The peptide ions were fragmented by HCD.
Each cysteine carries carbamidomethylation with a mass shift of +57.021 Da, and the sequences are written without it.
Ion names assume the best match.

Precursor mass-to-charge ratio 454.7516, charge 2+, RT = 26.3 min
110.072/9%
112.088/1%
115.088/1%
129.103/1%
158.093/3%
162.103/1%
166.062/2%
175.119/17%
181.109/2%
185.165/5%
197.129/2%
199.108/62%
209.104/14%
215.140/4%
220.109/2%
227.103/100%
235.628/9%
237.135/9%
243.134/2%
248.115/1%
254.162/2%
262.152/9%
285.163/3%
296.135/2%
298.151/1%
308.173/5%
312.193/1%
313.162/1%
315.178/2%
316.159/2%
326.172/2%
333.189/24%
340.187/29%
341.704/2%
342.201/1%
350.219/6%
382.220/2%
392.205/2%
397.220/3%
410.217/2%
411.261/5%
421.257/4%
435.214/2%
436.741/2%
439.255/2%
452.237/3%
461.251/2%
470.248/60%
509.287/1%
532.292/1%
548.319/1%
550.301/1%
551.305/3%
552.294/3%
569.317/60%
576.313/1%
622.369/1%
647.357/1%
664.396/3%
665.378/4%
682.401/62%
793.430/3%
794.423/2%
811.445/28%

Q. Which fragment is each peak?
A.
- 175.12: y_1
- 262.15: y_2
- 333.19: y_3
- 470.25: y_4
- 235.63: y_4++
- 569.32: y_5
- 285.16: y_5++
- 682.40: y_6
- 341.70: y_6++
- 811.45: y_7
- 227.10: b_2
- 340.19: b_3
- 439.26: b_4
- 576.31: b_5
- 647.36: b_6
- 158.09: y_1-NH3
- 315.18: y_3-H2O
- 316.16: y_3-NH3
- 452.24: y_4-H2O
- 551.31: y_5-H2O
- 552.29: y_5-NH3
- 664.40: y_6-H2O
- 665.38: y_6-NH3
- 793.43: y_7-H2O
- 794.42: y_7-NH3
- 397.22: y_7-H2O++
- 199.11: a_2
- 312.19: a_3
- 411.26: a_4
- 548.32: a_5
- 181.11: HA-CO internal
- 209.10: HA internal
- 215.14: EI-CO internal
- 237.14: VH internal
- 243.13: EI internal
- 296.14: HAS internal
- 308.17: VHA internal
- 342.20: EIV internal
- 350.22: IVH internal
- 421.26: IVHA internal
- 110.07: imm. H
- 112.09: imm. R-NH3

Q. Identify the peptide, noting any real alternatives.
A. PEIVHASR
Confidence in the match: 0.99
Not ruled out: none

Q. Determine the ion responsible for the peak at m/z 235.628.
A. mz=235.628; ion=y_4++; description=the last 4 residues (HASR), charge 2+